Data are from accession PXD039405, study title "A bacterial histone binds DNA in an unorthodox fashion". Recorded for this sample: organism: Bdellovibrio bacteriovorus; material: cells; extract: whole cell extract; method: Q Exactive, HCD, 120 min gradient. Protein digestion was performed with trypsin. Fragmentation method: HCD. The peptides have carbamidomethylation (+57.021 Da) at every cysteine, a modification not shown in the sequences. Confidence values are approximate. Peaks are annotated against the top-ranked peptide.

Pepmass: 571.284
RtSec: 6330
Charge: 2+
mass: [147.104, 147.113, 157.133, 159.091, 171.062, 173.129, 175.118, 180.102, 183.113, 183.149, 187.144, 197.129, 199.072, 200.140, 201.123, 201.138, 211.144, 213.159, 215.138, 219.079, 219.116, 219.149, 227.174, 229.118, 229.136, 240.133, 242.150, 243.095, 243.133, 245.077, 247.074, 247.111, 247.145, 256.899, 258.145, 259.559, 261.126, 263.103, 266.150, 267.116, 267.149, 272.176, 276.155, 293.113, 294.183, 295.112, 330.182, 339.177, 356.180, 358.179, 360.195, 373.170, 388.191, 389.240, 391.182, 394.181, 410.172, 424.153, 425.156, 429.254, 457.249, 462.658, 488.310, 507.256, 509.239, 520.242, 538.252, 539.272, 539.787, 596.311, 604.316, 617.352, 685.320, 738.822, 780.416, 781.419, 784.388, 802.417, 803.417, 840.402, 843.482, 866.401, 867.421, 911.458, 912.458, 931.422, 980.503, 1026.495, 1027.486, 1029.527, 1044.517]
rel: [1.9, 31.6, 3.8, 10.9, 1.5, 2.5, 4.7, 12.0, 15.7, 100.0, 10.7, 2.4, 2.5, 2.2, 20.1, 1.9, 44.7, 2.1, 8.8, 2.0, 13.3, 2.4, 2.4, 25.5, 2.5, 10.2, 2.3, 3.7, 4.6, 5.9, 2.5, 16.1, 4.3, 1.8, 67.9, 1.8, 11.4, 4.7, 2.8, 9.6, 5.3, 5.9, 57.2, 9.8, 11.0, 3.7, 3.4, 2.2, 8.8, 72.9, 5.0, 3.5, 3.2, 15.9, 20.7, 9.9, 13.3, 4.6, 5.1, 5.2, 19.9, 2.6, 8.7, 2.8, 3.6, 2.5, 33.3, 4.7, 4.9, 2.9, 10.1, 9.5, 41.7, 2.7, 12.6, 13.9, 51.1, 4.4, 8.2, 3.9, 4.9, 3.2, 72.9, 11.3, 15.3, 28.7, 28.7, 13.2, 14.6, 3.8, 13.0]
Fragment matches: y1 (147.11), y2 (276.16), y3 (391.18), y4 (538.25), y5 (685.32), y6 (784.39), y7 (931.42), b2 (211.14), b3 (358.18), b4 (457.25), b5 (604.32), y2-H2O (258.15), y3-H2O (373.17), y4-H2O (520.24), y7-CH4SO (867.42), y8-CH4SO (980.50), y8-H2O (1026.50), y8-NH3 (1027.49), b3-CH4SO (294.18), b7-CH4SO (802.42), a2 (183.15), a3 (330.18), a4 (429.25), M[+15.9949]V-CO internal (219.12), VF-CO internal (219.15), DE internal (245.08), M[+15.9949]V internal (247.11), VF internal (247.15), LM[+15.9949] internal (261.13), FD internal (263.10), LM[+15.9949]V internal (360.20), M[+15.9949]VF internal (394.18), FFD internal (410.17), VFFD internal (509.24)
Candidates, best first:
  PLM[+15.9949]VFFDEK - firm, 99%
PTMs: oxidation on M3
Explained intensity: 69%
Bonds covered: 7 of 8
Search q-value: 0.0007
Source protein: EF-hand domain-containing protein (Bd2723, Q6MJP7)
Residues: 220-228
Taxon: Bdellovibrio bacteriovorus
Order not shown by the fragments: P1-L2